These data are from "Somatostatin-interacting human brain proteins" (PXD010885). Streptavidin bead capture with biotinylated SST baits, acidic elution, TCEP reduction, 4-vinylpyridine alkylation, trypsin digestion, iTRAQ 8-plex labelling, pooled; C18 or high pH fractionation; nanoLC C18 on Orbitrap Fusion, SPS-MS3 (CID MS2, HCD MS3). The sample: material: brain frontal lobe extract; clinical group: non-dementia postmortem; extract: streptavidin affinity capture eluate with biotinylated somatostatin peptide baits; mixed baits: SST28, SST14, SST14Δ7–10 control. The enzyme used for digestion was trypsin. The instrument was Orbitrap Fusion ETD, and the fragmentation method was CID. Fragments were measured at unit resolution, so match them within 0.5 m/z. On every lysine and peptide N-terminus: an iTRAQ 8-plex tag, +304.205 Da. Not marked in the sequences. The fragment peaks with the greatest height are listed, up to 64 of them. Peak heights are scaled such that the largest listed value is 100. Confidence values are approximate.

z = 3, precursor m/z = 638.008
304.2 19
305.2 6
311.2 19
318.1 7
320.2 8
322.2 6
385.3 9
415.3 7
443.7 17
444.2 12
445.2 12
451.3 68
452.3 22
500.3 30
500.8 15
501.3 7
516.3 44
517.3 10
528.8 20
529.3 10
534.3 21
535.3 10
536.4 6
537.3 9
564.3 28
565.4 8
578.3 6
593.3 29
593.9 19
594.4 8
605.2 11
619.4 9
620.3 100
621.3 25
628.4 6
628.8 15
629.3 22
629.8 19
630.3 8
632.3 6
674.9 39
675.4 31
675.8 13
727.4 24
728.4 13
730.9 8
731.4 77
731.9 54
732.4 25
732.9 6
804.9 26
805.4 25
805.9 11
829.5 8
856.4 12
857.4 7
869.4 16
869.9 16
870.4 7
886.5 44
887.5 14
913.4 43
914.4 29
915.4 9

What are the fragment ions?
304.2: y_2; 451.3: y_3; 564.3: y_4; 727.4: y_5; 856.4: y_6; 913.4: y_7; 829.5: b_6; 886.5: b_7; 443.7: b_7²⁺; 500.3: b_8²⁺; 528.8: b_9²⁺; 593.3: b_10²⁺; 674.9: b_11²⁺; 731.4: b_12²⁺; 804.9: b_13²⁺; 869.4: b_14²⁺; 452.3: y_3 isotope; 565.4: y_4 isotope; 728.4: y_5 isotope; 857.4: y_6 isotope; 887.5: b_7 isotope; 914.4: y_7 isotope

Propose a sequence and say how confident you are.
  LGGPEAGLGEYLFER | 99%

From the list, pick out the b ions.
b6, b7, b8, b9, b10, b11, b12, b13 and b14.